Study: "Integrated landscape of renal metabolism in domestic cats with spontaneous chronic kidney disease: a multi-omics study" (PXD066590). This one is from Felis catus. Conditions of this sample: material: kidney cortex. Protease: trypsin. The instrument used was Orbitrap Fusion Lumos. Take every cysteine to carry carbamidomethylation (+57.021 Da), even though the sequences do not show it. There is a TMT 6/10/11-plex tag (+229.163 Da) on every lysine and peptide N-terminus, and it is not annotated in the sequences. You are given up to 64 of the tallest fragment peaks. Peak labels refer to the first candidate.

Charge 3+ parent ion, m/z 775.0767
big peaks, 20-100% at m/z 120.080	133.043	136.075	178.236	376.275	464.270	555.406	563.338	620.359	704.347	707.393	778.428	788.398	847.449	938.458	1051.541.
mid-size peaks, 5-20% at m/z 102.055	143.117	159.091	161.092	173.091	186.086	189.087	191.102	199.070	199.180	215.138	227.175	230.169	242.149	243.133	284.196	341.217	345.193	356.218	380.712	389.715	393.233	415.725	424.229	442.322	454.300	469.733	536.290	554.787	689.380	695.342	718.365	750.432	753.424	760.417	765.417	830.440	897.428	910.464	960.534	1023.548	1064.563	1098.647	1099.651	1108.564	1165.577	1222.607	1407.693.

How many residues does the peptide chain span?
22 amino acid residues.

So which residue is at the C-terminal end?
A, that is, alanine.

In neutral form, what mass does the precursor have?
Using (m/z − 1.00728) × 3, the mass is 2322.208 Da.

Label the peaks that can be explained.
191.10 y2, 393.23 b1, 464.27 b2, 563.34 b3, 620.36 b4, 707.39 b5, 778.43 b6, 938.46 b7, 1051.54 b8, 1108.56 b9, 1165.58 b10, 1222.61 b11, 1407.69 b13, 173.09 y2-H2O, 689.38 b5-H2O, 760.42 b6-H2O, 750.43 a6, 910.46 a7, 1023.55 a8, 161.09 internal ST-CO, 186.09 internal GQ, 189.09 internal ST, 199.18 internal II-CO, 215.14 internal IE-CO, 227.18 internal II, 242.15 internal GIA, 243.13 internal IE, 284.20 internal IAV, 341.22 internal GIAV, 356.22 internal IIE, 102.06 immonium E, 133.04 immonium C(cam), 136.08 immonium Y, 230.17 intact tag

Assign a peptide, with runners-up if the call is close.
1) YAVGSACIGGGQGIAVIIESTA 0.99

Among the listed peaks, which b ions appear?
b1, b2, b3, b4, b5, b6, b7, b8, b9, b10, b11 and b13.

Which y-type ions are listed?
y2.

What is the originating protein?
Acetyl-CoA acyltransferase 2 (ACAA2, A0ABI7Y556), residues 376 to 397.